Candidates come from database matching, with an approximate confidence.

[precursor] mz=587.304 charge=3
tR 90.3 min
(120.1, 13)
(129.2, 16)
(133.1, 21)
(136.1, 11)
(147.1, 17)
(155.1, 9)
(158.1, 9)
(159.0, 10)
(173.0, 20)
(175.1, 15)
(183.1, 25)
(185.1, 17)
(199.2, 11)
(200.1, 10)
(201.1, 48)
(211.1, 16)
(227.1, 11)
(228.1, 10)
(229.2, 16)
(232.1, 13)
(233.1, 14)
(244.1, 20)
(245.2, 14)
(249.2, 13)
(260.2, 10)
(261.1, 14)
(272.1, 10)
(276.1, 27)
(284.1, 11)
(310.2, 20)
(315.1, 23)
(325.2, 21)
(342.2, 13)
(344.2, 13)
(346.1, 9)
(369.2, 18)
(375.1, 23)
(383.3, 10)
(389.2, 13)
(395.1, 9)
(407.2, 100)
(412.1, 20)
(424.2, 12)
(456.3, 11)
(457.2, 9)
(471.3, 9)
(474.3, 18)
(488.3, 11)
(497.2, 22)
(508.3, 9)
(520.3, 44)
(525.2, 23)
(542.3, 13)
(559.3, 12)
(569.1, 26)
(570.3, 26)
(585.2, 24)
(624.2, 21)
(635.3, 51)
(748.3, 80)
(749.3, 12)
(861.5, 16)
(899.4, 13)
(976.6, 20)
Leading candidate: AENPIVC[Carbamidomethyl]DIIDLPYK [99%]
Modifications: carbamidomethylation on C7; Formula: C79H126N18O25S; Calculated mass: 1758.8862 Da; Intensity explained: 48%; Protein match: Uncharacterized protein (SPN3US_0249, G5DEZ2); Taxon: Salmonella phage; Neutral mass: 1758.890 Da; Residues whose order the peaks leave open: A1-E2
Peak identities: 407.2 (y3); 748.3 (y6); 635.3 (y5); 201.1 (b2); 520.3 (y4); 315.1 (b3); 525.2 (b5); 497.2 (a5); 624.2 (b6); 173.0 (a2); 976.6 (y8); 412.1 (b4); 310.2 (y2); 147.1 (y1); 861.5 (y7); 899.4 (b8); 389.2 (y3-18); 749.3 (y6 isotope); 136.1 (Y immonium); 395.1 (b4-17)

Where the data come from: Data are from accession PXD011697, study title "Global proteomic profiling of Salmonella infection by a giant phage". Organism of origin: Salmonella phage SPN3US. Conditions of this sample: material: cells; medium: M9CA medium with glucose. The digesting enzyme was trypsin. Instrument for these spectra: Orbitrap Fusion Lumos. MS2 resolution: low (0.5 m/z tolerance).